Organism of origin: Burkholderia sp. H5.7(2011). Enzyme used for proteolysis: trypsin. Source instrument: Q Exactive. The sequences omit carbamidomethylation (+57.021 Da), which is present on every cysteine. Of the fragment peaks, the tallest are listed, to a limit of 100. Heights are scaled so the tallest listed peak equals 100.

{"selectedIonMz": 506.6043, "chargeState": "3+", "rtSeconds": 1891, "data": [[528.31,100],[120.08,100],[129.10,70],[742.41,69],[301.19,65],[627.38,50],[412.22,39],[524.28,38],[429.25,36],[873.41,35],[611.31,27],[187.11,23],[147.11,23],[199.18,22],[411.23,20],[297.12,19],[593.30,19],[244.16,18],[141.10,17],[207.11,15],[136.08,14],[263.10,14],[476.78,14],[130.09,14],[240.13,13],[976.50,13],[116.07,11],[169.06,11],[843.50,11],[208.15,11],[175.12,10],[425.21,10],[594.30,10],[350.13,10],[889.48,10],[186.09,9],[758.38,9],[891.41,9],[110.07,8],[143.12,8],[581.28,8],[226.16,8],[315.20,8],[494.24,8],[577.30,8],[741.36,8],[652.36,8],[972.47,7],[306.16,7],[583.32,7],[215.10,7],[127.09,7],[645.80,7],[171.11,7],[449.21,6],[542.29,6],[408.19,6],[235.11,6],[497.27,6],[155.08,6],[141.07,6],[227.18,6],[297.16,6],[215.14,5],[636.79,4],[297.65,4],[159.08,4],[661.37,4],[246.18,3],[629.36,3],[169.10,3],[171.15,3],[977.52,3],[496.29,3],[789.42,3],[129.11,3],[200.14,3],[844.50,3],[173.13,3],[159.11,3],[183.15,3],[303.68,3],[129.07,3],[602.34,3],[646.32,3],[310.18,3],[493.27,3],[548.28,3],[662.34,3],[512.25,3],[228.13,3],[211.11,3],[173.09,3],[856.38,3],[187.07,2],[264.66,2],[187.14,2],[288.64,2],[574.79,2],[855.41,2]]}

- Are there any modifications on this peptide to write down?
  Modifications to report: none.

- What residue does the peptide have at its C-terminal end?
  Residue: lysine (K).

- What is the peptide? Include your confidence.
    EGQKVSFDVVQGPK [0.99]

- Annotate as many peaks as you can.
  120.08 F immonium | 127.09 internal GP-28 | 129.10 y1-18 | 130.09 y1-17 | 147.11 y1 | 155.08 internal GP | 159.08 a2 | 159.11 internal VS-28 | 169.06 b2-18 | 169.10 internal VS-18 | 186.09 internal GQ | 187.07 b2 | 187.11 internal VS | 200.14 internal VQ-28 | 207.11 internal SF-28 | 215.10 internal DV | 226.16 y2-18 | 228.13 internal VQ | 235.11 internal SF | 244.16 y2 | 263.10 internal FD | 264.66 y5^2+ | 297.12 b3-18 | 301.19 y3 | 306.16 b6-18^2+ | 315.20 internal KVS | 350.13 internal SFD | 411.23 y4-18 | 412.22 y4-17 | 425.21 b4-18 | 429.25 y4 | 449.21 internal VSFD | 524.28 b5-18 | 528.31 y5 | 542.29 b5 | 602.34 y11^2+ | 611.31 b6-18 | 627.38 y6 | 742.41 y7 | 758.38 b7-18 | 873.41 b8-18 | 889.48 y8 | 891.41 b8 | 972.47 b9-18 | 976.50 y9

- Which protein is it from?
  Cold shock-like protein CspA (DM43_5342, A0AA88Z4T0, Burkholderia cepacia), residues 44 to 57 (other genes whose proteins hold it: 2).